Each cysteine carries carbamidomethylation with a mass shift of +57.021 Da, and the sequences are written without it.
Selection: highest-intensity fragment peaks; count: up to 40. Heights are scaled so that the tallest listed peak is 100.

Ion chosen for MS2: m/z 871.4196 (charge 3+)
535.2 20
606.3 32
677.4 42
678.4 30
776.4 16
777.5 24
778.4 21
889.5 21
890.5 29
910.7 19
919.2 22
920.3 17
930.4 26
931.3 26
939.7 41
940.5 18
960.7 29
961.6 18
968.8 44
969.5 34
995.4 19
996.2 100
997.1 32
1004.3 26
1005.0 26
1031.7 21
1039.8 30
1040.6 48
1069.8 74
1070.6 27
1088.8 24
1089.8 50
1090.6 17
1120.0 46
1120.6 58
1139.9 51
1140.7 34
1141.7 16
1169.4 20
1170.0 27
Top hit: CNVTFLQ[Deamidated]SEDGSGKGAALVAAVTCR, 0.75
Measured neutral mass: 2611.237 Da
Fragment annotation: y4+ at 535.2 | y5+ at 606.3 | y6+ at 677.4 | y7+ at 776.4 | y8+ at 889.5 | b18++ at 919.2 | y19++ at 939.7 | y9+ at 960.7 | y9+ M+1 at 961.6 | b19++ at 968.8 | y20++ at 996.2 | b20++ at 1004.3 | y10+ at 1031.7 | b21++ at 1039.8 | y21++ at 1069.8 | y11+ or b22++ at 1088.8 | y22++ at 1120.0 | b23++ at 1139.9 | y23++ at 1170.0

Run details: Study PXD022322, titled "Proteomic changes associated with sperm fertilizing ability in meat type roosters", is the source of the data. Species of origin: Gallus gallus. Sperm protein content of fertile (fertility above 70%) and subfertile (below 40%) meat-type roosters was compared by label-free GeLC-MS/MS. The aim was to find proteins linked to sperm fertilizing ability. Sample details: material: spermatozoa. The digesting enzyme was trypsin. Spectra from LTQ Orbitrap Velos. Fragments were measured at unit resolution, so match them within 0.5 m/z.